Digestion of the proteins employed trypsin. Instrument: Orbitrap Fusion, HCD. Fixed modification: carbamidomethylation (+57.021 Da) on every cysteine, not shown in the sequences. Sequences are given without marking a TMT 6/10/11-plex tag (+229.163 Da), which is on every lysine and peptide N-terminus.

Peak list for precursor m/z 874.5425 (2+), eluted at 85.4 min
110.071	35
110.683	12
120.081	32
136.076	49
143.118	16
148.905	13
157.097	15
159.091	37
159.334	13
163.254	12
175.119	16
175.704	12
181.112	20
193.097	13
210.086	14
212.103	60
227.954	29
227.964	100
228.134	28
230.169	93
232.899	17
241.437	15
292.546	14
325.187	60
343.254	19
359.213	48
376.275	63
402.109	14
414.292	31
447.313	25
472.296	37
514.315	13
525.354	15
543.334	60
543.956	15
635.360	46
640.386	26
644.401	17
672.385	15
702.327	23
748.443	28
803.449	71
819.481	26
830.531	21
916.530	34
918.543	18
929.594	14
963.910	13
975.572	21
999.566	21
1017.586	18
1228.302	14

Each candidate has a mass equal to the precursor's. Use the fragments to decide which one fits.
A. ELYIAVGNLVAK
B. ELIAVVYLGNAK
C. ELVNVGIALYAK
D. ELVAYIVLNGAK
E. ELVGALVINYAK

Answer: A, ELYIAVGNLVAK.

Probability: 0.99
Ion assignments: 136.076 immonium Y, 228.134 internal AVG, 230.169 tag ion, 359.213 b1, 376.275 y1, 447.313 y2, 472.296 b2, 635.360 b3, 748.443 b4, 819.481 b5, 830.531 y6, 918.543 b6, 929.594 y7, 975.572 b7